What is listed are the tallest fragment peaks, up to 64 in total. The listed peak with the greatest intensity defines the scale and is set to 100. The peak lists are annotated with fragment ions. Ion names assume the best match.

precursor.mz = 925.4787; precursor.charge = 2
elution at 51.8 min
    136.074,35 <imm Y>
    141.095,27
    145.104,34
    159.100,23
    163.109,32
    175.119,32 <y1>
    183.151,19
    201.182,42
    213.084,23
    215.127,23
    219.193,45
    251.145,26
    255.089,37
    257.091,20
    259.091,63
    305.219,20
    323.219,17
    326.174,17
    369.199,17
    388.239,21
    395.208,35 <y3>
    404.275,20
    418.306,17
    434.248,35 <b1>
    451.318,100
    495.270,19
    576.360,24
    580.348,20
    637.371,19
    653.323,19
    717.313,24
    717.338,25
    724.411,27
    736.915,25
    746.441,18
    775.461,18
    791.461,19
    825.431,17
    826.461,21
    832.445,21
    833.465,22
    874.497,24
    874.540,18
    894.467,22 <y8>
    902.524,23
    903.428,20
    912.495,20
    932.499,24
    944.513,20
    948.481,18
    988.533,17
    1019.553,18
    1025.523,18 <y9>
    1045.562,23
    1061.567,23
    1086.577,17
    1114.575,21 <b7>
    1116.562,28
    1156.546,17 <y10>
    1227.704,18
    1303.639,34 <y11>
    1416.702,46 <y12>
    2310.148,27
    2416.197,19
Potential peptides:
#1 [iTRAQ8plex]-ELFMMTGLVEGYR (confidence 0.99)
Molecular formula: C76[13C]7H132N19[15N]O23S2
Mass error: +0.4 ppm
Explained intensity: 18%
Organism: Arachis hypogaea
Observed mass: 1848.943 Da

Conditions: Derived from Arachis hypogaea. Digested with trypsin. The instrument was TripleTOF 5600.